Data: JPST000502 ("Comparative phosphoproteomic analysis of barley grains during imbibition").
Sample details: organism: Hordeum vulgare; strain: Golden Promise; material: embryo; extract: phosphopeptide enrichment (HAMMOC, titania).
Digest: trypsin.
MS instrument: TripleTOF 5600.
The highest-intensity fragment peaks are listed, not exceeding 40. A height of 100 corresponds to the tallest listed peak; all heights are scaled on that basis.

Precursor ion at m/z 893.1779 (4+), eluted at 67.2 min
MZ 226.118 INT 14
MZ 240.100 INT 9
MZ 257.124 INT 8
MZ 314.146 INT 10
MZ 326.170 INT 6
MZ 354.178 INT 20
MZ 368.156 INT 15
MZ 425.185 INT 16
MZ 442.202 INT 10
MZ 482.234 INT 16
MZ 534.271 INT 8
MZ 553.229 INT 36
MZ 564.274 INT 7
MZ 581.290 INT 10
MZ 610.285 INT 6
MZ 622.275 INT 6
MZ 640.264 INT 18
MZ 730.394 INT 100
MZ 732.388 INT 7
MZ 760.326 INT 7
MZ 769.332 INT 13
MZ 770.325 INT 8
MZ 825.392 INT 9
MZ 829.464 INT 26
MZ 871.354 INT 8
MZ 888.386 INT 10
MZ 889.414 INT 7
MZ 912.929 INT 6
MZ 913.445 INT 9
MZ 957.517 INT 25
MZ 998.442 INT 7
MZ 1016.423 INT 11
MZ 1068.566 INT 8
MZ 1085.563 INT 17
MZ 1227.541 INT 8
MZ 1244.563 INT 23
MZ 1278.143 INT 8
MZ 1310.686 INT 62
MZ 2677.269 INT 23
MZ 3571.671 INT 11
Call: (-17.03)-QQQGQSFTQPQQQQSQSFGQPQQQVPVEVMR
Reliability: 90%
Modified residues: cyclisation to pyroglutamate on the N-terminus
Monoisotopic mass: 3568.6753 Da
Intensity explained: 75%
Cleavages seen: 12 of 30
Precursor neutral mass: 3568.682 Da
Stretches of unproven order: Q1-Q2, F7-T8, Q9-Q20, P21-Q22, P26-V27, E28-R31
Peaks accounted for: 534.271 y4, 730.394 y6, 829.464 y7, 957.517 y8, 1085.563 y9, 1310.686 y11, 240.100 b2, 368.156 b3, 425.185 b4, 553.229 b5, 640.264 b6, 888.386 b8, 1068.566 y9-NH3, 769.332 b7-H2O, 770.325 b7-NH3, 871.354 b8-NH3, 998.442 b9-H2O, 226.118 QP internal, 257.124 QQ internal, 314.146 QQG internal, 326.170 PVE internal, 354.178 QPQ internal, 442.202 QQGQ internal, 482.234 QPQQ internal